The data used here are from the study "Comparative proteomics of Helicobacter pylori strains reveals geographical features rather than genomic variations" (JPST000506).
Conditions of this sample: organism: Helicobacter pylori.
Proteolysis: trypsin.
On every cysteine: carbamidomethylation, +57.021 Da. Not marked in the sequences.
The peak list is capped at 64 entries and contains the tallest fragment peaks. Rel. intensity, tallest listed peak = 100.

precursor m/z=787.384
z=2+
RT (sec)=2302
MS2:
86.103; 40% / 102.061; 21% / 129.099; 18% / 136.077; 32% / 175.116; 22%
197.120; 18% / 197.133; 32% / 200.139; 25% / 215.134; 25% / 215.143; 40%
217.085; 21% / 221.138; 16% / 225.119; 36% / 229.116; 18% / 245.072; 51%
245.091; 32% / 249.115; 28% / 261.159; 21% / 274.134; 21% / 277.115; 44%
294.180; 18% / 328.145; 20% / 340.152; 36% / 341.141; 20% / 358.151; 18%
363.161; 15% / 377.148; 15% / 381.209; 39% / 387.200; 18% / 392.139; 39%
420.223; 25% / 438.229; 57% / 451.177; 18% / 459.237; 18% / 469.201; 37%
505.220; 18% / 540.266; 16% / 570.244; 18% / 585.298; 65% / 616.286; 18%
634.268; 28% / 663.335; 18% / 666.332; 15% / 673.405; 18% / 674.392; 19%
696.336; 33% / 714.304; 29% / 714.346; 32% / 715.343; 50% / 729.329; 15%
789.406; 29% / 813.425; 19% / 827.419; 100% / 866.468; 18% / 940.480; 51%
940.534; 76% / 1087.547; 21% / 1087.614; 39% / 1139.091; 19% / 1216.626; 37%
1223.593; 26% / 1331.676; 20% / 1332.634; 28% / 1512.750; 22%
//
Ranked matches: {"ELDEFLLEFGSFK": 0.99}
Modifications: none | Elemental formula: C75H108N14O23 | Calculated mass: 1572.7712 Da | Intensity explained: 34% | Backbone bonds with an ion: 9 of 12 | Observed mass: 1572.753 Da | Order taken from the database: E1-L2, E4-F5, F12-K13
Peaks accounted for: 215.14 a2+, 225.12 b2-H2O+, 294.18 y2+, 340.15 b3-H2O+, 381.21 y3+, 420.22 y4-H2O+, 438.23 y4+, 469.20 b4-H2O+, 585.30 y5+, 634.27 b5+, 666.33 y11++, 696.34 y6-H2O+, 714.35 y6+, 729.33 b6-H2O+, 827.42 y7+, 1216.63 y10+, 1331.68 y11+